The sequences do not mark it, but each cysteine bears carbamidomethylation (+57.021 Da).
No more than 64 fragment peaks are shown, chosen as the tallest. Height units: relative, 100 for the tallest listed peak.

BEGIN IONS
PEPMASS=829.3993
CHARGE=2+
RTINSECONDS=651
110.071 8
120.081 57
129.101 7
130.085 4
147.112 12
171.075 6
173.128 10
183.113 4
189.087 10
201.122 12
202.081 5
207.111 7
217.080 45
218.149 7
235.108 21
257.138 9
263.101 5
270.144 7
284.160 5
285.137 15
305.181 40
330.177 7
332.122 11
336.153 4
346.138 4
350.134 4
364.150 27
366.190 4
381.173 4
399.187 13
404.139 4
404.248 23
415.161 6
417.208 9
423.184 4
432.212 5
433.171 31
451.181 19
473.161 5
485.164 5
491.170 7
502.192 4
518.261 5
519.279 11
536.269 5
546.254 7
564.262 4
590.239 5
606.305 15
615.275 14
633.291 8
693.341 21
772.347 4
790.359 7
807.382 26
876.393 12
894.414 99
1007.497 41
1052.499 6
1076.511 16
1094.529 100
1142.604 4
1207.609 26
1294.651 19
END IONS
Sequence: TDFSLSISNSSDVSAK
Conf.: 99%
Modifications: none; Elemental formula: C69H112N18O29; Monoisotopic mass: 1656.7843 Da; Precursor mass error: -0.1 ppm; Explained intensity: 83%; Backbone bonds with an ion: 14 of 15; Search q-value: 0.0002; Measured neutral mass: 1656.784 Da; Order not fixed by the main ion series: T1-D2
Peak annotations: 120.08 [imm(F)], 129.10 [y1-H2O], 130.09 [y1-NH3], 147.11 [y1], 189.09 [a2], 201.12 [y2-NH3], 202.08 [int SN], 207.11 [int FS-CO], 217.08 [b2], 218.15 [y2], 235.11 [int FS], 263.10 [int DF], 305.18 [y3], 332.12 [int DFS-H2O], 336.15 [a3], 346.14 [b3-H2O], 350.13 [int DFS], 364.15 [b3], 404.14 [int NSSD], 404.25 [y4], 423.18 [a4], 433.17 [b4-H2O], 451.18 [b4], 519.28 [y5], 536.27 [a5], 546.25 [b5-H2O], 564.26 [b5], 606.31 [y6], 633.29 [b6-H2O], 693.34 [y7], 790.36 [y8-NH3], 807.38 [y8], 876.39 [y9-H2O], 894.41 [y9], 1007.50 [y10], 1052.50 [b10], 1076.51 [y11-H2O], 1094.53 [y11], 1207.61 [y12], 1294.65 [y13]

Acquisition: Proteolysis: trypsin. Recorded on Orbitrap Fusion Lumos.